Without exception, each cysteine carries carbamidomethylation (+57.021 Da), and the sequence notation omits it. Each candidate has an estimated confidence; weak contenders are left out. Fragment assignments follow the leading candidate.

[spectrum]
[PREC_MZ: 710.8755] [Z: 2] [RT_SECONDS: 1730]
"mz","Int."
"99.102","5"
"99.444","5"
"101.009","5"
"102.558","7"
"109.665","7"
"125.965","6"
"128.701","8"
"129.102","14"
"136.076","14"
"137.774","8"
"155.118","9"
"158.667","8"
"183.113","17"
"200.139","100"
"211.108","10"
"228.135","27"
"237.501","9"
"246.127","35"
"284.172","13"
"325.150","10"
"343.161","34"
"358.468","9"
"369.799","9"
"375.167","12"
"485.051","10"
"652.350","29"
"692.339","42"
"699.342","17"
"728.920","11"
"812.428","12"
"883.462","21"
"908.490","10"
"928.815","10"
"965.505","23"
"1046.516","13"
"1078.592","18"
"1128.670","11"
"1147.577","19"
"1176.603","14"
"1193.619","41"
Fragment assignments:
908.490 y7
965.505 y8
1078.592 y9
1193.619 y10
228.135 b2
343.161 b3
129.102 y1-H2O
1176.603 y10-NH3
211.108 b2-NH3
325.150 b3-H2O
200.139 a2
136.076 imm. Y
Best hit: NIDLGYNNKLEK (probable, 90%)
Calculated monoisotopic mass: 1419.7358 Da; Intensity explained: 46%; Bond coverage: 4 of 11; Measured neutral mass: 1419.736 Da; Order taken from the database: N1-I2, Y6-K12
Likely co-fragmented peptide: CLTYAISGGVDHK (2+, m/z 710.85): y2 284.172, y7 699.342, y8 812.428, y9 883.462, y11 1147.577

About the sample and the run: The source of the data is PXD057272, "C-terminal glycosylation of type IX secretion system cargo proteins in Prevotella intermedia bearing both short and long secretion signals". The biological material was derived from Prevotella intermedia ATCC 25611 = DSM 20706. Experimental condition: strain: ATCC 25611; medium: brain-heart infusion and tryptic soy broth with hemin, vitamin K and cysteine; time: 24 h growth. Digest: trypsin. Analysis was carried out on Orbitrap Fusion Lumos.